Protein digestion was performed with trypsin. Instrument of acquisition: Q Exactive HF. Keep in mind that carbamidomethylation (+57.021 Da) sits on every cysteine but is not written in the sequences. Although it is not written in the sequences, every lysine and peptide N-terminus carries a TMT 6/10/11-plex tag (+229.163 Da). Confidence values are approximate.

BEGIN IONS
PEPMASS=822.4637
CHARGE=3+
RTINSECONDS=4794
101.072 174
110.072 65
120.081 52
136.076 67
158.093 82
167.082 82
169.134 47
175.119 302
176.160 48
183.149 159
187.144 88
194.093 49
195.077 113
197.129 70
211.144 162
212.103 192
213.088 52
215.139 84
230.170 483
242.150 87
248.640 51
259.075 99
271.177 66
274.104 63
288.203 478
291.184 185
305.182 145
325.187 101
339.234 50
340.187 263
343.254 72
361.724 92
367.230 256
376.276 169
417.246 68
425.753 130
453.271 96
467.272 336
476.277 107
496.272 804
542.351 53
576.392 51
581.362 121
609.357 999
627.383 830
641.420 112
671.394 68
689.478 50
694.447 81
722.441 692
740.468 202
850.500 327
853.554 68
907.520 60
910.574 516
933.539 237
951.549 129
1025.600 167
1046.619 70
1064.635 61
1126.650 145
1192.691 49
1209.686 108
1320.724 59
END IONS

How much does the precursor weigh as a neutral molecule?
2464.369 Da, obtained as 3 × (m/z − 1.00728).

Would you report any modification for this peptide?
Yes, list oxidation on M9.

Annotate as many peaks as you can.
609.357 b3, 627.383 y5, 496.272 b2, 722.441 b4, 910.574 y8, 230.170 intact tag, 288.203 y2, 467.272 b6-H2O^2, 850.500 b5, 175.119 y1, 340.187 internal PLE, 367.230 b1, 933.539 b6-H2O, 740.468 y6, 101.072 Imm-Q, 1025.600 y9, 211.144 internal IP, 183.149 internal IP-CO, 1126.650 y10, 305.182 b3^2, 425.753 b5^2, 951.549 b6, 581.362 a3, 1209.686 y11-CH4SO, 476.277 b6^2, 453.271 internal IPLE, 361.724 b4^2, 187.144 internal TL-CO, 242.150 internal IQ, 215.139 internal TL, 158.093 y1-NH3, 694.447 a4, 197.129 internal TL-H2O, 1046.619 b7-H2O, 417.246 y3, 853.554 y7, 271.177 y2-NH3, 110.072 Imm-H, 274.104 internal TDG, 1064.635 b7, 248.640 b2^2, 339.234 a1, 1192.691 b8

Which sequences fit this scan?
HEIIQTLQM[+15.9949]TDGLIPLEIR
Conf.: 99%

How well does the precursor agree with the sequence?
The theoretical value, m/z 822.4594, yields a relative error of +5.3 ppm.

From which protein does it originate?
Selenium-binding protein 2 (Selenbp2, Q63836), residues 236 to 254; it is shared, with other genes numbering 1.

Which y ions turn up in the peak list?
y1, y2, y3, y5, y6, y7, y8, y9 and y10.

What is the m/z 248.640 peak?
The annotation at m/z 248.640 is b2^2, which stands for the first 2 residues (HE), charge 2+.